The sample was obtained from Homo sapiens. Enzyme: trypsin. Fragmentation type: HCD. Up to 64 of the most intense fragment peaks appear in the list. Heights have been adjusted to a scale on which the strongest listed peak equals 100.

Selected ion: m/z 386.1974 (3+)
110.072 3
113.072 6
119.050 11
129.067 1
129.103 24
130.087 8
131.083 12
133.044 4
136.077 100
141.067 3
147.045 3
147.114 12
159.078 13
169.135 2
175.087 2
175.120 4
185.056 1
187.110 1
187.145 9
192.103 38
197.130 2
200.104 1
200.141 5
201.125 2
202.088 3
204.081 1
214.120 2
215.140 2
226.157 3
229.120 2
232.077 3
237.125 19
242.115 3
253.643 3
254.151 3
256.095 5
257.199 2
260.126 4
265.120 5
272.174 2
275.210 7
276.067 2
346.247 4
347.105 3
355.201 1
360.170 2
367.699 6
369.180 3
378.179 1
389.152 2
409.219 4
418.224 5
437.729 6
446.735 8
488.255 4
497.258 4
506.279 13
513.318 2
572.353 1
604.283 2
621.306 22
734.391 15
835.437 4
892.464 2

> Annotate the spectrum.
y1 (147.114); y2 (275.210); y3 (346.247); y4 (506.279); y4(2+) (253.643); y5 (621.306); y6 (734.391); y6(2+) (367.699); y7 (835.437); y7(2+) (418.224); y8 (892.464); y8(2+) (446.735); y9(2+) (497.258); b2 (265.120); y1-H2O (129.103); y1-NH3 (130.087); y2-H2O (257.199); y5-NH3 (604.283); y7-H2O(2+) (409.219); y8-H2O(2+) (437.729); y9-H2O(2+) (488.255); a2 (237.125); TG-CO internal (131.083); TG-H2O internal (141.067); TG internal (159.078); TL-CO internal (187.145); TL-H2O internal (197.130); AK internal (200.141); LD-CO internal (201.125); C[+57.0215]A-CO internal (204.081); TL internal (215.140); LD internal (229.120); C[+57.0215]A internal (232.077); TGT-H2O internal (242.115); TGT internal (260.126); DC[+57.0215] internal (276.067); DC[+57.0215]A internal (347.105); C[+57.0215]AK internal (360.170); LDC[+57.0215] internal (389.152); imm C(cam) (133.044); imm Y (136.077)

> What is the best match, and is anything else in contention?
YTGTLDC[+57.0215]AKK
Estimated confidence: confident, 99%

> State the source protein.
Mitochondrial carnitine/acylcarnitine carrier protein (SLC25A20, O43772), residues 149 to 158.

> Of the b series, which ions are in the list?
b2.